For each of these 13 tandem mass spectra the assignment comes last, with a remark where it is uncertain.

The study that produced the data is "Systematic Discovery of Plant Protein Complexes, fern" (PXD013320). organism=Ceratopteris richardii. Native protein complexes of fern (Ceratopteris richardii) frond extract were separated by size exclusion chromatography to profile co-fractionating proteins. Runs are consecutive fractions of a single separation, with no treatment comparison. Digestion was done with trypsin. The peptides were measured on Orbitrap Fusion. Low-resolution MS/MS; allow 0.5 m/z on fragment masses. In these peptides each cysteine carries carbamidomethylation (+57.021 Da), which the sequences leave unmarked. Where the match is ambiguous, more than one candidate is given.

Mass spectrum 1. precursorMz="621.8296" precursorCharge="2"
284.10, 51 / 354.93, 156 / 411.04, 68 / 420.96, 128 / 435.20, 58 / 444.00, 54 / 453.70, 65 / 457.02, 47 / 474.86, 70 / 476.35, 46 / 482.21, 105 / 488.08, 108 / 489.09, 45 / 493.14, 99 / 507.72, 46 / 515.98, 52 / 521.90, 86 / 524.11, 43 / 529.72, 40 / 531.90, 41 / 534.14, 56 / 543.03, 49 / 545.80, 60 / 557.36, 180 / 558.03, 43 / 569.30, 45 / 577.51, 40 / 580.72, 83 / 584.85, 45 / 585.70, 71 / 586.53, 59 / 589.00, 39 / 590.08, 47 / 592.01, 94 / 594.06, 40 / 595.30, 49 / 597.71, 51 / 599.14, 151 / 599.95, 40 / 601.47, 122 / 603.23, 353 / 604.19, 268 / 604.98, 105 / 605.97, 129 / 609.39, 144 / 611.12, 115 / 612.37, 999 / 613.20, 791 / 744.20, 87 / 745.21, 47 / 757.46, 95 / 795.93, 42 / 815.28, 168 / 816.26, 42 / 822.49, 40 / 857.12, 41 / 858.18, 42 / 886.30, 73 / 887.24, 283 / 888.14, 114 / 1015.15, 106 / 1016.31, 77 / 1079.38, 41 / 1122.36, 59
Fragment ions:
* 612.37 = precursor-H2O 2+
* 815.28 = y7
* 599.14 = y5-NH3 or a6
* 488.08 = y4
* 1015.15 = y9
* 744.20 = y6
* 1016.31 = y9 iso1
* 886.30 = y8
* 411.04 = b4-NH3
* 745.21 = y6 iso1
* 489.09 = y4 iso1
* 816.26 = y7 iso1
* 1079.38 = b10-NH3
Best candidate: QVEAAQQPLMK 75%

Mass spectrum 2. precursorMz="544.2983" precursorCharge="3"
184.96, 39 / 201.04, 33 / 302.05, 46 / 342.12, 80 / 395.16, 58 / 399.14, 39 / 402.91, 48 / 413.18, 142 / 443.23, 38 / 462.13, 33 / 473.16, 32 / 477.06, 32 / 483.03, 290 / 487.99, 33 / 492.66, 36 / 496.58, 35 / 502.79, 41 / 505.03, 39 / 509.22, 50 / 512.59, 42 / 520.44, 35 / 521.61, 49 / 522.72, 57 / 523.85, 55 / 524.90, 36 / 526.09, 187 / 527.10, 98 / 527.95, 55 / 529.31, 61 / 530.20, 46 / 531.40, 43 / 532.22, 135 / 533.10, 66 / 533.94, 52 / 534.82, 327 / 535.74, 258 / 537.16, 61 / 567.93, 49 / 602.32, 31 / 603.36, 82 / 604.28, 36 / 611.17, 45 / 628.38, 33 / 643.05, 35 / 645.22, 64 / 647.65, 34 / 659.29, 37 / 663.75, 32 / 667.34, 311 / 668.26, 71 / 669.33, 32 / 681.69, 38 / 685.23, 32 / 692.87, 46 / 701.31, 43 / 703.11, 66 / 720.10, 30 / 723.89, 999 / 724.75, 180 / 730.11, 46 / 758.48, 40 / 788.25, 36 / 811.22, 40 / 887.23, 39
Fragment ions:
* 723.89 = y13 2+
* 667.34 = y12 2+
* 483.03 = y13 3+
* 603.36 = y11 2+
* 602.32 = y5
Best candidate: ALLQAWGSSDKDVLK 85%

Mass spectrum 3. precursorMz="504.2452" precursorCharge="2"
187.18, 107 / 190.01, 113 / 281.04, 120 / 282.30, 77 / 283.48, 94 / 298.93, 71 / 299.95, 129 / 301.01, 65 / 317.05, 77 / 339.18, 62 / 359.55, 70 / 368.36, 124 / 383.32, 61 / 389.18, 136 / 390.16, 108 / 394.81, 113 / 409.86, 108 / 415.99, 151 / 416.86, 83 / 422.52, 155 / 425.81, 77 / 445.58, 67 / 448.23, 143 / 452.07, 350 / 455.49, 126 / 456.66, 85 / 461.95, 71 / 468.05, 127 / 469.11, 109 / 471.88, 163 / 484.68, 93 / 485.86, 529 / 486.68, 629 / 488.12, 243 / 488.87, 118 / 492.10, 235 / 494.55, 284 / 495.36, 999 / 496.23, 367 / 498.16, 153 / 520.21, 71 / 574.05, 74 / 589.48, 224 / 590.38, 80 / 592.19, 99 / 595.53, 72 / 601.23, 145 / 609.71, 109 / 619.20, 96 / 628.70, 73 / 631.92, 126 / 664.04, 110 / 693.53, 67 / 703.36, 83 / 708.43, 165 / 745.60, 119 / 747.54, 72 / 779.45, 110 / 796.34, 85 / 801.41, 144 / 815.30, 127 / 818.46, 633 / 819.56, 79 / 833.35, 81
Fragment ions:
* 495.36 = precursor-H2O 2+
* 818.46 = y8
* 488.12 = y4
* 589.48 = y5
* 801.41 = y8-NH3
* 815.30 = b8-H2O
* 190.01 = b1
* 409.86 = y8 2+
* 833.35 = b8
* 590.38 = y5 iso1
* 819.56 = y8 iso1
* 747.54 = y7
* 520.21 = b5
Best candidate: [Acetyl]-M[Oxidation]ASATELAR 45%

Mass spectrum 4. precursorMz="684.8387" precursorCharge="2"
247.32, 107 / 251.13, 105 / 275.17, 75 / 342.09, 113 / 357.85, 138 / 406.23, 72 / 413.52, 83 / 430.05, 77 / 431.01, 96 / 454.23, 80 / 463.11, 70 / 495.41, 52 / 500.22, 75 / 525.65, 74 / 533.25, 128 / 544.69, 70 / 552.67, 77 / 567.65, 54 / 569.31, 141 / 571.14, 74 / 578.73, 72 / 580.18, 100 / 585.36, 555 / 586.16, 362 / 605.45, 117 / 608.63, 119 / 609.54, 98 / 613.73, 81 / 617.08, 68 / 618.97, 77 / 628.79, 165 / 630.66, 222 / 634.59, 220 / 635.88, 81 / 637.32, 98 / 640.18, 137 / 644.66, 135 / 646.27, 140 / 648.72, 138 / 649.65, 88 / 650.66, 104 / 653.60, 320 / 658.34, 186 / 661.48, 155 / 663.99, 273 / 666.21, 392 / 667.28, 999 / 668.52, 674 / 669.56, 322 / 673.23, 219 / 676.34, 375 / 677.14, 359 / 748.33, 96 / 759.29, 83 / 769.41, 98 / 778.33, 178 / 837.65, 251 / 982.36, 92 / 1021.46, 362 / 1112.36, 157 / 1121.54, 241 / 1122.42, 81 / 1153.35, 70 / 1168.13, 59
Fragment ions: nothing assigned
Best candidate: no peptide assigned

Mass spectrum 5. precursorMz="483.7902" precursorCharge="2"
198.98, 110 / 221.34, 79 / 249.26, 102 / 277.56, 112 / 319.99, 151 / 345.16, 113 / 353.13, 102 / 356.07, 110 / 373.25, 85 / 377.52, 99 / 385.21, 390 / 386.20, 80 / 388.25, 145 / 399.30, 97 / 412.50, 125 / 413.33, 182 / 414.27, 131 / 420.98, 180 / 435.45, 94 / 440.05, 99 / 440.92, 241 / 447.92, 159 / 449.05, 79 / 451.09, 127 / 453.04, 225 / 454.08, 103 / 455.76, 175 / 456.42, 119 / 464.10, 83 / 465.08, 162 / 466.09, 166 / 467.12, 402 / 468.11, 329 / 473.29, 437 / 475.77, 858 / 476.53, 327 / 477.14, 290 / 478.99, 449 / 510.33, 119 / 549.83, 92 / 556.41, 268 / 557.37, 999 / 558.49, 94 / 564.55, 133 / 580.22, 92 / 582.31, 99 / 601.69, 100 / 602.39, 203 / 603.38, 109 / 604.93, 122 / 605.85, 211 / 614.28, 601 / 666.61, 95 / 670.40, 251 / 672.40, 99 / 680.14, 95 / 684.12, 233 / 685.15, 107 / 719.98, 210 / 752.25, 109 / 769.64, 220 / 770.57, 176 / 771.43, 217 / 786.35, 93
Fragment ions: nothing assigned
Best candidate: unidentified

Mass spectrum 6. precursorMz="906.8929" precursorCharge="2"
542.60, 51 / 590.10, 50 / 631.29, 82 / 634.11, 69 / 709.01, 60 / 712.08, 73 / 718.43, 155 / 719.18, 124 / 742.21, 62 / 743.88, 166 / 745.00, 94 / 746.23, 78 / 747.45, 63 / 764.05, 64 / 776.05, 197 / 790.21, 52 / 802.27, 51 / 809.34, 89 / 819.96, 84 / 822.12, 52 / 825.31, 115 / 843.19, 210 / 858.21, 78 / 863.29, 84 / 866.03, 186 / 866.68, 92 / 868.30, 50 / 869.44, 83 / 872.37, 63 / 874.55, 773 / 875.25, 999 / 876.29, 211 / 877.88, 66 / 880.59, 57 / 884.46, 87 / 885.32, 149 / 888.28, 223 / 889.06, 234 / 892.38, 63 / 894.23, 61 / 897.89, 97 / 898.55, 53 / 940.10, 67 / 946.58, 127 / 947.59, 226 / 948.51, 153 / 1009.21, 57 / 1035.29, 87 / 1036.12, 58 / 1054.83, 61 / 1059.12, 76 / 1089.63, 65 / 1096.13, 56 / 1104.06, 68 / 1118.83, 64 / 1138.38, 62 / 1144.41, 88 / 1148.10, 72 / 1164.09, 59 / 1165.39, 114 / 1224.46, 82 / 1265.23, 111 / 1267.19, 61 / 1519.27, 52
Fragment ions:
* 776.05 = y13 2+
* 718.43 = y12 2+
* 1265.23 = y10
* 897.89 = precursor-H2O 2+
* 1035.29 = y8
* 631.29 = b6-H2O
* 1036.12 = y8 iso1
* 802.27 = y6-H2O
Best candidate: FDDGLTESQM[Oxidation]LEHM[Oxidation]K 90%

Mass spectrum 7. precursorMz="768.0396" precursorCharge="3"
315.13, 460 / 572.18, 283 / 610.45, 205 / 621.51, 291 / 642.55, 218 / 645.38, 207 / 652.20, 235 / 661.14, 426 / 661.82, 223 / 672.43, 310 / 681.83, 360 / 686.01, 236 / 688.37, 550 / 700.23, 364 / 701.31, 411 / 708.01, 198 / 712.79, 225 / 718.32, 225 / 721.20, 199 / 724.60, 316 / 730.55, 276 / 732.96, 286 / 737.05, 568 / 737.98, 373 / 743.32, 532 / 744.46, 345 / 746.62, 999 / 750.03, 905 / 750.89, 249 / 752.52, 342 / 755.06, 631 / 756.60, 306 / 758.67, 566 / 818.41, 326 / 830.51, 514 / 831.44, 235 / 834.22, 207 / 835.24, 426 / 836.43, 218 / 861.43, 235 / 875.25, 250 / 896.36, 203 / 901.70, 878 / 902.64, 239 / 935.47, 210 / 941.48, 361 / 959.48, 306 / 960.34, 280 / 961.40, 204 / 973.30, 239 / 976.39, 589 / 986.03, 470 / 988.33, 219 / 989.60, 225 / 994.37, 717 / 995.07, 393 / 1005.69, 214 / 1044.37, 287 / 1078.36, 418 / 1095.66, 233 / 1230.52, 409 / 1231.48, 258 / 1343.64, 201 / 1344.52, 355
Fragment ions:
* 901.70 = b18 2+
* 994.37 = b20 2+
* 737.05 = b14 2+
* 743.32 = y8
* 830.51 = y9
* 315.13 = y3
* 1078.36 = b22 2+
* 1230.52 = b12
* 672.43 = b13 2+
* 959.48 = y10
* 1044.37 = b10
* 572.18 = y6
* 1231.48 = b12 iso1
* 973.30 = b9
* 831.44 = y9 iso1
* 1343.64 = b13
Best candidate: LGINPIM[Oxidation]MSAGELESGNAGEPAK 55%; else LGINPIMM[Oxidation]SAGELESGNAGEPAK 35%
These differ only in where the modification sits.

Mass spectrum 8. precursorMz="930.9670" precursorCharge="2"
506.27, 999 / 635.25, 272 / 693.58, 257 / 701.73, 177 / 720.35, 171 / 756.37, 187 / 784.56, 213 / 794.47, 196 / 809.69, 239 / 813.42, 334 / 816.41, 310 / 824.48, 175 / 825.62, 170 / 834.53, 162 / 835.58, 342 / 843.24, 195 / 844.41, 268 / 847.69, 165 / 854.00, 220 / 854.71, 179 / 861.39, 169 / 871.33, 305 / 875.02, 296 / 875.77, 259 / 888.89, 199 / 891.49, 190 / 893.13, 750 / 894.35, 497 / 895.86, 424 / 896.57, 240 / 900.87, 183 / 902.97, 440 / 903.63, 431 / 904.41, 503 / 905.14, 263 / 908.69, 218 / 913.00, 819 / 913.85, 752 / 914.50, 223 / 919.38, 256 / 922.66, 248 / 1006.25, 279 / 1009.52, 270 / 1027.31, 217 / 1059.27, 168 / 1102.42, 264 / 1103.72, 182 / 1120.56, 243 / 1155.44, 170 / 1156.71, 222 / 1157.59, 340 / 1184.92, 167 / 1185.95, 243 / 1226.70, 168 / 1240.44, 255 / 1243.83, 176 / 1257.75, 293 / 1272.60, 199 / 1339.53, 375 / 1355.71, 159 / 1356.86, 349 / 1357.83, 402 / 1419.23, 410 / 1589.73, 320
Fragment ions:
* 506.27 = y4
* 813.42 = b8
* 635.25 = y5
* 1009.52 = b10-H2O
* 1102.42 = y10-NH3
* 1155.44 = b11
* 1226.70 = b12
* 834.53 = y7
* 1355.71 = b13
Best candidate: LVEAVTEAITQAEPDM[Oxidation]K 90%

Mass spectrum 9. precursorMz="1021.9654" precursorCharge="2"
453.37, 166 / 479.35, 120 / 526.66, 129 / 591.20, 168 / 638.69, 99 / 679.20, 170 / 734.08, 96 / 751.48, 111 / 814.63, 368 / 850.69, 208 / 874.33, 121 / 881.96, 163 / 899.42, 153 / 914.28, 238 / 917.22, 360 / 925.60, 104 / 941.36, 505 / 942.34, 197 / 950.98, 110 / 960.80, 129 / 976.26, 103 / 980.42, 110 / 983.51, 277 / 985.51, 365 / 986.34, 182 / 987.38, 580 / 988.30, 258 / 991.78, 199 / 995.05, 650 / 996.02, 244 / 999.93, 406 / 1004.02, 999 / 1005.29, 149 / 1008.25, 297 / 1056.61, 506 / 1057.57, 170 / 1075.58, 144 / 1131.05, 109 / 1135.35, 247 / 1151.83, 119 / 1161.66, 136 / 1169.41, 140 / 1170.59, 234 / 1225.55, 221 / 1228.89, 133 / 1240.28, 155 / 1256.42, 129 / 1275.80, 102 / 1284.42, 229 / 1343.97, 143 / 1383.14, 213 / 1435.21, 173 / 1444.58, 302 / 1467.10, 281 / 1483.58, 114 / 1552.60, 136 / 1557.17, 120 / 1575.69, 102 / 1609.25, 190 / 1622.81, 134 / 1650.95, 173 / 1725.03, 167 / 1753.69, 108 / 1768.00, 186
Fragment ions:
* 987.38 = b8
* 1056.61 = y10
* 941.36 = y9
* 1444.58 = b13
* 988.30 = b8 iso1
* 942.34 = y9 iso1
* 1057.57 = y10 iso1
* 1169.41 = y11
* 1622.81 = b15-H2O
* 1256.42 = b11
* 874.33 = b7
* 1753.69 = b16
Best candidate: DMYDFMALDGPSTPVIDR 99%

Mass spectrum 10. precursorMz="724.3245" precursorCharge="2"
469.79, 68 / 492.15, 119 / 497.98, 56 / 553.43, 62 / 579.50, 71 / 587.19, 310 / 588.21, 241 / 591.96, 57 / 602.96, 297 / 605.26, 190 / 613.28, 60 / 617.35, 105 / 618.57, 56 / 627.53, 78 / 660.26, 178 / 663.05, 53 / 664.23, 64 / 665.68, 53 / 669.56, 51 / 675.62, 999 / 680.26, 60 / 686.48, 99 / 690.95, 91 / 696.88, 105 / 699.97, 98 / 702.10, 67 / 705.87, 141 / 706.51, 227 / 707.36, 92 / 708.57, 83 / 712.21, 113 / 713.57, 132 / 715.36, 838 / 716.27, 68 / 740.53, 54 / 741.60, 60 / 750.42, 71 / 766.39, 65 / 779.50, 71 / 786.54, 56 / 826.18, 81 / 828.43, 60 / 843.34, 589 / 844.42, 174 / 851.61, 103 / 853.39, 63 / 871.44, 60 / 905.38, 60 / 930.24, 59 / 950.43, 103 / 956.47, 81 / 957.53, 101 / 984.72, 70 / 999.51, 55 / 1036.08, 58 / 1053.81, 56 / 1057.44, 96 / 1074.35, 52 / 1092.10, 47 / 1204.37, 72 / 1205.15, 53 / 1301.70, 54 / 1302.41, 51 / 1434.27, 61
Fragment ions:
* 715.36 = precursor-H2O 2+
* 843.34 = y7
* 587.19 = b5-H2O
* 602.96 = y10 2+
* 605.26 = b5
* 844.42 = y7 iso1
* 492.15 = b4
* 1057.44 = y9 or b9
* 956.47 = y8
* 750.42 = b6-H2O
* 680.26 = y6
Best candidate: GWM[Oxidation]TIYTTSDEK 99%

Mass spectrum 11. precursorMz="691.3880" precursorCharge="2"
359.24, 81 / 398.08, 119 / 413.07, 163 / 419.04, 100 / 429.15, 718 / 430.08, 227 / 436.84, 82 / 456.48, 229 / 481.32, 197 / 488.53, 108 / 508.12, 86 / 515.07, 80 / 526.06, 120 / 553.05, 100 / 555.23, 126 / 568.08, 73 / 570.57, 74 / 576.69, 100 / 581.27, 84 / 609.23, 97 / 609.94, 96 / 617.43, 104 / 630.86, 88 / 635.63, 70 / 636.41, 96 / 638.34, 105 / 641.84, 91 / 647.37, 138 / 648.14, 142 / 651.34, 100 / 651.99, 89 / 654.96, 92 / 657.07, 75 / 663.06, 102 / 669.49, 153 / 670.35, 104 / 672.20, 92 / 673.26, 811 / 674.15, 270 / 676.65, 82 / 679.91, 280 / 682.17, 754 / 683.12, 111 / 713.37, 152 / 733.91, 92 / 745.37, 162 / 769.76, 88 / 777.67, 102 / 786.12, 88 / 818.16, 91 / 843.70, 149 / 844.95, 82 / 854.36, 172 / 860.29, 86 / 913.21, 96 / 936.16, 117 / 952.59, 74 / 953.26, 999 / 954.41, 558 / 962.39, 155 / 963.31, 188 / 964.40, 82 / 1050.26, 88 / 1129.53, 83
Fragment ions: nothing assigned
Best candidate: not identified

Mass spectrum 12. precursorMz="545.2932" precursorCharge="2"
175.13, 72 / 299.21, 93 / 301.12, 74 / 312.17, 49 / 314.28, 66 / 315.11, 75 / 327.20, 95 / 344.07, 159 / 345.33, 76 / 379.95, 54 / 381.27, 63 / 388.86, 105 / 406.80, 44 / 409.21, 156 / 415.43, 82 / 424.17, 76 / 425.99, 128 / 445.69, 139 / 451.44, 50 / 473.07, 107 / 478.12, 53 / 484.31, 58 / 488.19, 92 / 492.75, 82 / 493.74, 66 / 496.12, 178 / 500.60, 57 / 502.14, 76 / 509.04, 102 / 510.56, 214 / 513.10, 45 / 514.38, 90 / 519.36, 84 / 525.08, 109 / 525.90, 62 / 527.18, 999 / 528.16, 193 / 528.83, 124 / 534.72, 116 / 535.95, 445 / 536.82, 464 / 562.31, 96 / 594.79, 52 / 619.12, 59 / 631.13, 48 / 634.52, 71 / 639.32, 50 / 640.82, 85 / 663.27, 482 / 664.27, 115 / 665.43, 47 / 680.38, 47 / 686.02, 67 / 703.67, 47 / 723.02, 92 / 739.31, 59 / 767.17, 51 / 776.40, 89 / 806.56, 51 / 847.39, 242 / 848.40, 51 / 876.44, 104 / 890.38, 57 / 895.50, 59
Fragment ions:
* 663.27 = y6
* 535.95 = precursor-H2O 2+
* 847.39 = y8
* 409.21 = b4-H2O
* 664.27 = y6 iso1
* 388.86 = y7 2+
* 562.31 = y5
* 776.40 = y7
* 424.17 = y8 2+
* 315.11 = y3-NH3
* 848.40 = y8 iso1
* 639.32 = b6-H2O
Best candidate: EIALTETGQK 65%

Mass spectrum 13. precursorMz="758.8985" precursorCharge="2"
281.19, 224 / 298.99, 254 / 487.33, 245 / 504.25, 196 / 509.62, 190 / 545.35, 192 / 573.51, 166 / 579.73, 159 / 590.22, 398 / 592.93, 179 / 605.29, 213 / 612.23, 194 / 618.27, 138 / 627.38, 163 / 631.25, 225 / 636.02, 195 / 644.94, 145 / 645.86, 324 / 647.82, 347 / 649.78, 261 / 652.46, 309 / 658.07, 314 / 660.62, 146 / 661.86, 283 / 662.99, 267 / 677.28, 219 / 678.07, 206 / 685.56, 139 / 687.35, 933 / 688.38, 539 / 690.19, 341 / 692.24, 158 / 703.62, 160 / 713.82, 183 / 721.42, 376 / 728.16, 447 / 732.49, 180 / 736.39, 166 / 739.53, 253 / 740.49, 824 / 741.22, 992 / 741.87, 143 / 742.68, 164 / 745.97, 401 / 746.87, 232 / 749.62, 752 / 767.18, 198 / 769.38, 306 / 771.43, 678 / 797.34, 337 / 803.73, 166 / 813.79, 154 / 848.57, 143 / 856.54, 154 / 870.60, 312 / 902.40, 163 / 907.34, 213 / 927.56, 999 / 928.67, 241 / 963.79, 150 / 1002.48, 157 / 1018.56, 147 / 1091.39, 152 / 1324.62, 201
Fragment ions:
* 927.56 = y9
* 749.62 = precursor-H2O 2+
* 771.43 = y7
* 590.22 = b5
* 870.60 = y8
* 928.67 = y9 iso1
Best candidate: EFEALGVPIIDADK 35%